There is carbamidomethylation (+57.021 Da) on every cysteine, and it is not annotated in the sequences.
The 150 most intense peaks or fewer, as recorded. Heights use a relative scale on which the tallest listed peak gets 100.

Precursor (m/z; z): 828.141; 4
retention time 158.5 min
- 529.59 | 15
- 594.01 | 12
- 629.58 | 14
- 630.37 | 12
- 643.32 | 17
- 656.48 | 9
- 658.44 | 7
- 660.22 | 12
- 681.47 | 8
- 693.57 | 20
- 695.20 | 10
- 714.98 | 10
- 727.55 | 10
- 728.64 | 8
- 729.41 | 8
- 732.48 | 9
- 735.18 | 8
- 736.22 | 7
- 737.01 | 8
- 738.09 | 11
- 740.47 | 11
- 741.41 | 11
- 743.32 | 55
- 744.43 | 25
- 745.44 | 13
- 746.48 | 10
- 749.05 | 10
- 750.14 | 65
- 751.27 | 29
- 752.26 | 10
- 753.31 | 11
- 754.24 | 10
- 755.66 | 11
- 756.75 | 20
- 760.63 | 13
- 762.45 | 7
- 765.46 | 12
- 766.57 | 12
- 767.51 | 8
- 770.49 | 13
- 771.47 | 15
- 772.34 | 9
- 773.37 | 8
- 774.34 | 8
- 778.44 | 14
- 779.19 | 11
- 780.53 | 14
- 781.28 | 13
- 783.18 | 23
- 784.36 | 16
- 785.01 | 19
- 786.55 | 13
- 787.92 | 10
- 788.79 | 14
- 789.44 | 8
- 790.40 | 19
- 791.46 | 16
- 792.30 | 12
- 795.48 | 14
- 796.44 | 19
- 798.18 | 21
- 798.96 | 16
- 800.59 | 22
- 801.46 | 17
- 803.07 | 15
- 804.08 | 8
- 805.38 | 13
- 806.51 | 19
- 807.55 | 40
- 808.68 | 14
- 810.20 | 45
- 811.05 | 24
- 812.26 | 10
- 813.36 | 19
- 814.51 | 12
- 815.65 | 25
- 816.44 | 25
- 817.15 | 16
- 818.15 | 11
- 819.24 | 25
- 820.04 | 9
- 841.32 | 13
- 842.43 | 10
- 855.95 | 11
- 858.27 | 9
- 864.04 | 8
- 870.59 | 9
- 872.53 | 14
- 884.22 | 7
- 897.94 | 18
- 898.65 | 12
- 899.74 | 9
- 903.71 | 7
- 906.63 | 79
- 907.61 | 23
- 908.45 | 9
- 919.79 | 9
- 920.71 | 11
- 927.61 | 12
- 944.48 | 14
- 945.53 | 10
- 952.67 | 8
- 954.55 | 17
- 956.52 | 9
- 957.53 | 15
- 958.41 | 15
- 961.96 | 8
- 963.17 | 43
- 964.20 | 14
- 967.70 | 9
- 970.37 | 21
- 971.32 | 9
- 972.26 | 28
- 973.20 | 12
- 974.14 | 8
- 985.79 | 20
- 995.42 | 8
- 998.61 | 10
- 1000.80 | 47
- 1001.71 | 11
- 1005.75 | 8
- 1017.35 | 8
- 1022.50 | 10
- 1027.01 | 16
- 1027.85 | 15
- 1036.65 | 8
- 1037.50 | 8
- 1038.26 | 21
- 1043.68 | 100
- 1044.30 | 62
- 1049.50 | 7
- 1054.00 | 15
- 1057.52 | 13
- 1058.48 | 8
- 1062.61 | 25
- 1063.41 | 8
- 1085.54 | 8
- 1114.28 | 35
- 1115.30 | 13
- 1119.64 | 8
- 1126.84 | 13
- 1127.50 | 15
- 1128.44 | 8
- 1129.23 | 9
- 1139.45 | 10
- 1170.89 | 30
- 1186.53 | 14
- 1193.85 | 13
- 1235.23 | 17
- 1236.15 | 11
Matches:
  MIQEQISNLEAQITDVRQEIECQNQEY - 99%
Modified residues: only the fixed ones
Elemental formula: C137H221N39O52S2
Bond coverage: 11 of 26
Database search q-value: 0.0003
Species: Homo sapiens
Cleavage: one end was not made by the enzyme
Order not fixed by the main ion series: M1-I6, S7-N8, A11-Q12, D15-Q18, C22-Y27
Annotated peaks: 906.63 [y14^2]; 750.14 [b13^2]; 743.32 [b6]; 963.17 [y15^2]; 1114.28 [b19^2]; 744.43 [b6 13C]; 1062.61 [y17^2]; 800.59 [b14^2]; 970.37 [y7]; 1235.23 [b21^2]; 944.48 [b8]; 1186.53 [b10]; 1057.52 [b9]; 841.32 [y6]; 945.53 [b8 13C]; 971.32 [y7 13C]; 1058.48 [b9 13C]; 1049.50 [b18^2]

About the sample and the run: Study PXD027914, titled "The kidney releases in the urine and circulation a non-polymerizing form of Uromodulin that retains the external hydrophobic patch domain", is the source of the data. The sample is from Homo sapiens. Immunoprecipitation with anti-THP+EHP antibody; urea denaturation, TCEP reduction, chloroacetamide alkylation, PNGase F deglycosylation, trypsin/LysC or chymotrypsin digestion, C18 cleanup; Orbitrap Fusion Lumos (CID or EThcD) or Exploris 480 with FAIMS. Experimental condition: method: Orbitrap Fusion Lumos, chymotrypsin digest, CID. Proteins were subjected to digestion with chymotrypsin. How were the ions fragmented? By CID. Low-resolution MS/MS; allow 0.5 m/z on fragment masses.